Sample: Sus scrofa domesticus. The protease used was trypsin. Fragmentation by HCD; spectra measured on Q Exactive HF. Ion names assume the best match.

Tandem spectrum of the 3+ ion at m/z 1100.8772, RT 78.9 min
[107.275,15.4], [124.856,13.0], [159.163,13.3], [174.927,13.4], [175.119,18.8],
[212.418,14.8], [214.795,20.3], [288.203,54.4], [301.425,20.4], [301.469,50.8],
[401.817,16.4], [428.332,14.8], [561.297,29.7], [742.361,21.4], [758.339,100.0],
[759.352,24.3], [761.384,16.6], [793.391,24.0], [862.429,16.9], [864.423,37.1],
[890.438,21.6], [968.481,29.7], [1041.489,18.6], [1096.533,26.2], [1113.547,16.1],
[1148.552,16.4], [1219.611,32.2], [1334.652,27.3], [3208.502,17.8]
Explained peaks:
175.119,y_1
793.391,y_6
864.423,y_7
1219.611,y_11
1334.652,y_12
758.339,b_7
968.481,b_9
1096.533,b_10
862.429,b_15++
1041.489,b_19++
Hits: {"RESGQAEPLQKEELQSGVDAGNIAAQQYQR": "probable"}
Modified residues: none | Monoisotopic mass: 3299.6131 Da | Mass error: -1.0 ppm | Share of listed intensity explained: 45% | Bonds covered: 9 of 29 | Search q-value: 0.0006 | Precursor neutral mass: 3299.610 Da | Order taken from the database: R1-E7, P8-L9, K11-Q15, S16-V18, A20-I23, A25-Q29